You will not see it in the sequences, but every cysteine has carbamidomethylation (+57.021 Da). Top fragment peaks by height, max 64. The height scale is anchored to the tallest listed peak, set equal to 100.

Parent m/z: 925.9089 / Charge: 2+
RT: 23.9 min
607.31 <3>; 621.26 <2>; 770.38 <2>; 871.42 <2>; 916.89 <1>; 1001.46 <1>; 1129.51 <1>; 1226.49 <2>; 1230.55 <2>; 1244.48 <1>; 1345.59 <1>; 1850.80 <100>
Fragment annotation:
607.31: y5
770.38: y6
871.42: y7
916.89: precursor-H2O^2
1129.51: y9
1226.49: b11-H2O
1230.55: y10
1345.59: y11
1850.80: precursor
Shortlist:
  YN(deam)GGLDTEETYPYEAK (probable)
PTMs: deamidation on N2
Formula: C82H115N17O32
Theoretical neutral mass: 1849.7894 Da
Precursor error: +7.5 ppm
Share of listed intensity explained: 96%
Bond coverage: 6 of 15
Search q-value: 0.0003

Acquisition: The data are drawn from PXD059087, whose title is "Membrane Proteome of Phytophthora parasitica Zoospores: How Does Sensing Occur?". Biological source: Phytophthora nicotianae. Sample conditions: material: zoospore flagella membrane fraction; time: zoospore stage; medium: V8 liquid medium, then 2% water agar for 7 days, zoospores released in water; extract: membrane-enriched (Mem-PER), SDS-PAGE gel band in-gel tryptic digest. Enzyme used for proteolysis: trypsin. Source instrument: timsTOF Pro.